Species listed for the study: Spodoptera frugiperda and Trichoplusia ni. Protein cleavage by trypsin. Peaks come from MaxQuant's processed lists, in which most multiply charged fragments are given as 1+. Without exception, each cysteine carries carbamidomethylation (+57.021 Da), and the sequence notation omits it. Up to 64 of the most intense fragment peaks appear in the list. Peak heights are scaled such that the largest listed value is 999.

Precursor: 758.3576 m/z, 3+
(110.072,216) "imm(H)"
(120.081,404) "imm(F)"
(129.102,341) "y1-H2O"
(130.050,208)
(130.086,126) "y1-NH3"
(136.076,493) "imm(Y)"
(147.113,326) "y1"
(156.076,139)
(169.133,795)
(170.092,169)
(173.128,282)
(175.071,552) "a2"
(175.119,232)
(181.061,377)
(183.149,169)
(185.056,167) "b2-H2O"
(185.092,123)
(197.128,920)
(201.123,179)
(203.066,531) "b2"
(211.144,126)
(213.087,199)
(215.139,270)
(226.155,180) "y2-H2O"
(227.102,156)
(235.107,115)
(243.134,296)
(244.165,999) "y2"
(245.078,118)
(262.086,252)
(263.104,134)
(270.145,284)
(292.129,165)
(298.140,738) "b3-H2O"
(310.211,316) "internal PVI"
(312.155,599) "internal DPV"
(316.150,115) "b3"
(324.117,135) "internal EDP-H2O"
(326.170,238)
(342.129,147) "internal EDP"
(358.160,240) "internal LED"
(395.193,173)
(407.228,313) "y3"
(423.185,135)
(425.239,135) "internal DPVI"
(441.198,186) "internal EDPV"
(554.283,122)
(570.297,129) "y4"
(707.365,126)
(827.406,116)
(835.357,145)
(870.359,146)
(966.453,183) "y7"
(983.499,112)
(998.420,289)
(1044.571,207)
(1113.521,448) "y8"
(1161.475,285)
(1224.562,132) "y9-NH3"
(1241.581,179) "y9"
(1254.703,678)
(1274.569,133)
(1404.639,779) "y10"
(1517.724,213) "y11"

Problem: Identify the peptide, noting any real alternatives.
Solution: DSLEDPVIYQFMQHYYPK 0.99

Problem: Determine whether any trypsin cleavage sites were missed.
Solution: Missed cleavages: none.

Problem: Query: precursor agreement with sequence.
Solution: m/z calculated: 758.3576. Resulting error: 0.0 ppm.